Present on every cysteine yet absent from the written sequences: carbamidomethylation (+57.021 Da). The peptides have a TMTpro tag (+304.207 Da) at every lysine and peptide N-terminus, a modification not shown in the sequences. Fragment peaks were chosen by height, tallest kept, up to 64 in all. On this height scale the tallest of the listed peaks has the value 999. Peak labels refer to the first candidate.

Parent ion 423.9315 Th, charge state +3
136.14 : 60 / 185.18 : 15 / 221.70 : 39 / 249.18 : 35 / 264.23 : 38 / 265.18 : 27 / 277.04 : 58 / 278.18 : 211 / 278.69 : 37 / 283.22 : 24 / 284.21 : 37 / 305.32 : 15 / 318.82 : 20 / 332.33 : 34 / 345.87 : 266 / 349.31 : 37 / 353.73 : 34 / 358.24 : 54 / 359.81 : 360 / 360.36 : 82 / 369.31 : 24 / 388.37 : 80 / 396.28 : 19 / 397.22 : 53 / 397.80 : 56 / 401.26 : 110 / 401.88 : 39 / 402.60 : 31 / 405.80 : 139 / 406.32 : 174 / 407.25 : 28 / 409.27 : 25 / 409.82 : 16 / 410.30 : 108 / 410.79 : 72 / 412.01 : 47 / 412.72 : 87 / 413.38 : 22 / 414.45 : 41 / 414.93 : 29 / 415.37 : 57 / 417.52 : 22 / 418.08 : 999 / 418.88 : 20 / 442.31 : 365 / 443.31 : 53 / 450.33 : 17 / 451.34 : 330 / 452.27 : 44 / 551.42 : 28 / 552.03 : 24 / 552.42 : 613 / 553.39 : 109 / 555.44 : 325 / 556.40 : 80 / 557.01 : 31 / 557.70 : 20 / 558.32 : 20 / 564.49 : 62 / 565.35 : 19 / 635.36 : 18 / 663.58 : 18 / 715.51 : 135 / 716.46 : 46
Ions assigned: 451.34 [y1]; 410.30 [b6^2]; 401.26 [b6-H2O^2]; 418.08 [precursor-H2O^3]; 452.27 [y1 M+1]
Candidate: AMGAALK
Conf.: 70%
Precursor neutral mass: 1268.773 Da

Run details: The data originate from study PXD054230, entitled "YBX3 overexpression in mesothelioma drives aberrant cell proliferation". Species of origin: Homo sapiens. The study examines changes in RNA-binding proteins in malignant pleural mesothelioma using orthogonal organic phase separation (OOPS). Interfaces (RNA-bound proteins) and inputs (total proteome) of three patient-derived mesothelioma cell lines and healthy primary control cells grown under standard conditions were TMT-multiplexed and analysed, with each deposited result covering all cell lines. Sample details: material: cultured cells; extract: OOPS interface (RNA-bound proteins); mixed conditions: mesothelioma patient-derived cell lines 7T, 8T, 13T and healthy primary control cells. The proteins had been digested by trypsin. Spectra from Orbitrap Fusion Lumos, fragmentation method CID. Fragment tolerance: 0.5 m/z.